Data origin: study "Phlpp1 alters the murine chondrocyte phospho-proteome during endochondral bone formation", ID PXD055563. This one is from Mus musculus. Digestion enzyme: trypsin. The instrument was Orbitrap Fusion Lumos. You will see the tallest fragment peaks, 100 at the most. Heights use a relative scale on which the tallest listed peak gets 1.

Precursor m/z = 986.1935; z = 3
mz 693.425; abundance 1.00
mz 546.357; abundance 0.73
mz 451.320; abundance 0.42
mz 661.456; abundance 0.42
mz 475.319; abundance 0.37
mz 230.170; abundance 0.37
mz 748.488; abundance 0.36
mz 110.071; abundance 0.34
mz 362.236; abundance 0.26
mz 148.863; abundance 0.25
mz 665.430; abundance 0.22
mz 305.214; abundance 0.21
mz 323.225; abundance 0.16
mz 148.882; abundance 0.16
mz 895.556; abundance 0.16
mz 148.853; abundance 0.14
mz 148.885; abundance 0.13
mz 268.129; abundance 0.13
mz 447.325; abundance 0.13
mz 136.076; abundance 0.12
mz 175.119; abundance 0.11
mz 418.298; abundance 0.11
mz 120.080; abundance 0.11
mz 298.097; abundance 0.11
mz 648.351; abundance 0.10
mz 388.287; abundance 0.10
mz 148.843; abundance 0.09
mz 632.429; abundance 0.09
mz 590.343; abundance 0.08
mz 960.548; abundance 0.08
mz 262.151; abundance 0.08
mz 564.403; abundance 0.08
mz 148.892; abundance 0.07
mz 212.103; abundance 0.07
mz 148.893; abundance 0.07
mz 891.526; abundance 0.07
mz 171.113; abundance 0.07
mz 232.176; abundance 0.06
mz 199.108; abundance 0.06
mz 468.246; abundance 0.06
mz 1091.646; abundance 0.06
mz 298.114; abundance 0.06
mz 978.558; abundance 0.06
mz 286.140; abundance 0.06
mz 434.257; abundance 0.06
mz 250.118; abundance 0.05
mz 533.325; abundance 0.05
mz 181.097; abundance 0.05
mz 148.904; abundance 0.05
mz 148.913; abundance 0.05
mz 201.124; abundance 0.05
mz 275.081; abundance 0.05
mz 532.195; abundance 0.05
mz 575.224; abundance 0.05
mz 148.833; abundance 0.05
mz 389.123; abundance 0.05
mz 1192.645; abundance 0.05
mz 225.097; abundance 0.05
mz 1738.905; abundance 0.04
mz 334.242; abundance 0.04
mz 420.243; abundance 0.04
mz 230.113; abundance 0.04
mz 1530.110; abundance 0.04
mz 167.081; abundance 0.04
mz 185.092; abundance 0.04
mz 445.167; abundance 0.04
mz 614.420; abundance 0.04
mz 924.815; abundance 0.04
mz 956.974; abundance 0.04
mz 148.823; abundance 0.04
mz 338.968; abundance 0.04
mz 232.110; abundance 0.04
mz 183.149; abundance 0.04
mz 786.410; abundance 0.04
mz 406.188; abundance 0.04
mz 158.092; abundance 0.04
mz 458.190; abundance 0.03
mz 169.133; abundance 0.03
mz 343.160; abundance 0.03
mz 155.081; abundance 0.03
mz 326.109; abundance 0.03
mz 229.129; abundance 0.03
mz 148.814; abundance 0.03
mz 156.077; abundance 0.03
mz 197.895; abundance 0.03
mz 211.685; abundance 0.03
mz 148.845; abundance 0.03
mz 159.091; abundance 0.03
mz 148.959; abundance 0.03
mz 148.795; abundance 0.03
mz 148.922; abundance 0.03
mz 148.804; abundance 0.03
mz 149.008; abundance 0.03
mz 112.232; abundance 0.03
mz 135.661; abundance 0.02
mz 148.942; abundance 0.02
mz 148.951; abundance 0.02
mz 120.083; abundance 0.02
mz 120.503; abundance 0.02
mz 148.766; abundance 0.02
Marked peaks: y1 451.32, y2 564.40, y3 661.46, y4 748.49, y5 895.56, y7 1192.65, b1 362.24, b2 475.32, b3 546.36, b4 693.43, b6 891.53, b7 978.56, b8 1091.65, b7-H2O 960.55, a1 334.24, a2 447.33, a4 665.43, SP-H2O internal 167.08, PT-CO internal 171.11, PT-H2O internal 181.10, SP internal 185.09, PT internal 199.11, SI internal 201.12, PTS-H2O internal 268.13, NC[Carbamidomethyl] internal 275.08, PTS internal 286.14, C[Carbamidomethyl]H internal 298.10, NNC[Carbamidomethyl] internal 389.12, C[Carbamidomethyl]HF internal 445.17, C[Carbamidomethyl]HFS internal 532.20, imm(H) 110.07, imm(F) 120.08, intact tag 305.21
Possible sequences: {"[TMTpro]-GIAFPTSISVNNC[Carbamidomethyl]VC[Carbamidomethyl]HFSPLK[TMTpro]": "99%"}
Mods: a TMTpro tag on the N-terminus, carbamidomethylation on C13, carbamidomethylation on C15 and a TMTpro tag on K21
Elemental formula: C120[13C]14H212N30[15N]4O36S2
Theoretical neutral mass: 2955.5596 Da
Error: -0.3 ppm
Bonds covered: 13 of 20
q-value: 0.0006
Organism: Mus musculus
Neutral mass: 2955.559 Da
Order taken from the database: P5-T6, S9-V14, C15-H16